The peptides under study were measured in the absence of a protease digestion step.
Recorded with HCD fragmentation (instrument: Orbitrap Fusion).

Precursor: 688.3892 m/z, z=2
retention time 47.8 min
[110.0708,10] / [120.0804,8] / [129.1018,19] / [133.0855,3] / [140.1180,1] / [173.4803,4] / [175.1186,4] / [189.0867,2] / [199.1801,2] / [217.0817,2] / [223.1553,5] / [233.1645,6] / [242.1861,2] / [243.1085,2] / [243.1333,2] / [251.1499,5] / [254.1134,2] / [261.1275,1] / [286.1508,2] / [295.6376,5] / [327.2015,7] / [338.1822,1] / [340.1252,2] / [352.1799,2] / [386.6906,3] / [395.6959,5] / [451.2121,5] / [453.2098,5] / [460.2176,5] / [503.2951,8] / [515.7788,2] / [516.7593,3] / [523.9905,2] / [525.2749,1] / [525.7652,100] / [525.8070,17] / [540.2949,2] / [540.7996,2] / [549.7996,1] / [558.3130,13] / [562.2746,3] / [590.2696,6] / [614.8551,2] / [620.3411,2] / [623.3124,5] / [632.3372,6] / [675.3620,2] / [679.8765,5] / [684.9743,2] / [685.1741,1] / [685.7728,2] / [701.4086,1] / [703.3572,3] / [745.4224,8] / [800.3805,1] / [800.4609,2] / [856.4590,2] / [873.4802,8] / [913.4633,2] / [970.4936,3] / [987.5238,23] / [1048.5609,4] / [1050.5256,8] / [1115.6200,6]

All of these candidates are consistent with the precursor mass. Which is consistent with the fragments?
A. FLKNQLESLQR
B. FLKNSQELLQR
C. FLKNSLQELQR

Best fit: A
Ion types: b and y; matched: 9 for A, 7 for B and 7 for C.

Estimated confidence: 99%
Fragment annotation: y1 (175.1186) | y5 (632.3372) | y6 (745.4224) | y8 (987.5238) | y9 (1115.6200) | y9^2 (558.3130) | y10^2 (614.8551) | b4 (503.2951) | b7 (873.4802) | y2-NH3 (286.1508) | y8-NH3 (970.4936) | y9-NH3^2 (549.7996) | b7-NH3 (856.4590) | a2 (233.1645) | parent-NH3^2 (679.8765) | Imm-F (120.0804)